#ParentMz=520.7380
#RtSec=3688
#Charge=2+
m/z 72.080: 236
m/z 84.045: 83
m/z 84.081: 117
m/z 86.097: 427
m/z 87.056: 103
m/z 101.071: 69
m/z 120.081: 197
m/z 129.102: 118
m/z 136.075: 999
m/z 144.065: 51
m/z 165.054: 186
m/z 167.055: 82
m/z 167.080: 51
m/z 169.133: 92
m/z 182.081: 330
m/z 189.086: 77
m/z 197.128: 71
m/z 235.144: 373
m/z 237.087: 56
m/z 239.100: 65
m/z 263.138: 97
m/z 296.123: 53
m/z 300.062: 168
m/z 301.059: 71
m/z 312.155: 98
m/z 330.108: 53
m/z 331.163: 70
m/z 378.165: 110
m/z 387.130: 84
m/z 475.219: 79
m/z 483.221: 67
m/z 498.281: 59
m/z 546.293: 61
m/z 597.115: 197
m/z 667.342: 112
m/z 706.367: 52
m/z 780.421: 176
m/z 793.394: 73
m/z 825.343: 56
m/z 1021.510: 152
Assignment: YVDPVGNNY
Probability: 0.99
Chemical formula: C47H65N11O16
Theoretical neutral mass: 1039.4611 Da
Precursor mass error: +0.4 ppm
Matched intensity: 47%
Bonds covered: 5 of 8
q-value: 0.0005
Protein: Usherin (USH2A, O75445)
Position in protein: 2370-2378
Order not shown by the fragments: Y1-V2, V5-N7
Peak labels:
Imm-V	72.080
Imm-N	87.056
Imm-Y	136.075
internal PV-CO	169.133
y1	182.081
internal PV	197.128
a2	235.144
b2	263.138
y2	296.123
internal VDP	312.155
b3	378.165
b4	475.219

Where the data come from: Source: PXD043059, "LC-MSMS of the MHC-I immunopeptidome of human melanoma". Sample: Homo sapiens. The sample: extract: MHC class I immunoprecipitated peptides. The peptides went into the measurement without being digested by a protease. Acquisition instrument: orbitrap.